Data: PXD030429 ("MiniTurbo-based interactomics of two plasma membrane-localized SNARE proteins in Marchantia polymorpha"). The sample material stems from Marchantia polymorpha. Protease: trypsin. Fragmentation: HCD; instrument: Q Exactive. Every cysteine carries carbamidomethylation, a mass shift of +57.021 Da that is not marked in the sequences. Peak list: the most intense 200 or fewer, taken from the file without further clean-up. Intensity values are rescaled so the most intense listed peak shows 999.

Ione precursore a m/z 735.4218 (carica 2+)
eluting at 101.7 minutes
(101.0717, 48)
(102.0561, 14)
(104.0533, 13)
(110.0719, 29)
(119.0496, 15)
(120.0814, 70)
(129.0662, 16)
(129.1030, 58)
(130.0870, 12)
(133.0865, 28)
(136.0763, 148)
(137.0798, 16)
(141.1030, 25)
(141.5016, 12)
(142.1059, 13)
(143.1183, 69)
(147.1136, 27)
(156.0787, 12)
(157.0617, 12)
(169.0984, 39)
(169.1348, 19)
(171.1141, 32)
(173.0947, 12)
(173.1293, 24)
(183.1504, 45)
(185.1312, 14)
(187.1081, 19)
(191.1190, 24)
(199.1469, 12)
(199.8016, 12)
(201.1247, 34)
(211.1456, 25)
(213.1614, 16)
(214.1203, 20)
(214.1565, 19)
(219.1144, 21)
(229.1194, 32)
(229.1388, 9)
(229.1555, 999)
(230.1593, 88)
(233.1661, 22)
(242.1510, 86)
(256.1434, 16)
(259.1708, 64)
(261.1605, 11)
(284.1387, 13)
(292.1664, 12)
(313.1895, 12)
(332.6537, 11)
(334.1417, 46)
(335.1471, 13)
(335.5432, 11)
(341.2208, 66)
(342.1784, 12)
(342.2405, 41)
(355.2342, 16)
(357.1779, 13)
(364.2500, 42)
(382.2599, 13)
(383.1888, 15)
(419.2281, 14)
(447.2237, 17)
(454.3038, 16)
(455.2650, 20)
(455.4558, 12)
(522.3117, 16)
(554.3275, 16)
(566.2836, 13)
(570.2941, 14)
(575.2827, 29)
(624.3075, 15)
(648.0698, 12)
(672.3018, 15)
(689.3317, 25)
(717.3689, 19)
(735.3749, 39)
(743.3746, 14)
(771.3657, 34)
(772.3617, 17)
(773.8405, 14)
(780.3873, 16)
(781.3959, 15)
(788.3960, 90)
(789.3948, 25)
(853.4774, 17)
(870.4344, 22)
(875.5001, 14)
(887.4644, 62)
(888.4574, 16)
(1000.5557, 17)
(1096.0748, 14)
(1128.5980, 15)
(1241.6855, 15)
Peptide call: AFDLQNVVIQIPL - 0.99
Chemical formula: C69H112N16O19
Precursor mass error: +0.1 ppm
Backbone bonds with an ion: 10 of 12
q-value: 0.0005
Cleavage: one end was not made by the enzyme
Peak identities:
- 101.0717: immonium Q
- 120.0814: immonium F
- 191.1190: a2+
- 199.1469: int VV
- 201.1247: int DL-CO
- 211.1456: y2-H2O+
- 213.1614: int VI
- 214.1203: int NV
- 214.1565: int LQ-CO
- 219.1144: b2+
- 229.1194: int DL
- 229.1555: y2+
- 230.1593: y2+ 13C
- 242.1510: int LQ
- 313.1895: int NVV
- 334.1417: b3+
- 335.1471: b3+ 13C
- 341.2208: int VIQ
- 342.1784: int QNV
- 342.2405: y3+
- 355.2342: int IQI
- 357.1779: int DLQ
- 419.2281: a4+
- 447.2237: b4+
- 454.3038: int VIQI
- 455.2650: int LQNV
- 575.2827: b5+
- 672.3018: b6-NH3+
- 689.3317: b6+
- 771.3657: b7-NH3+
- 788.3960: b7+
- 789.3948: b7+ 13C
- 870.4344: b8-NH3+
- 887.4644: b8+
- 1000.5557: b9+
- 1128.5980: b10+
- 1241.6855: b11+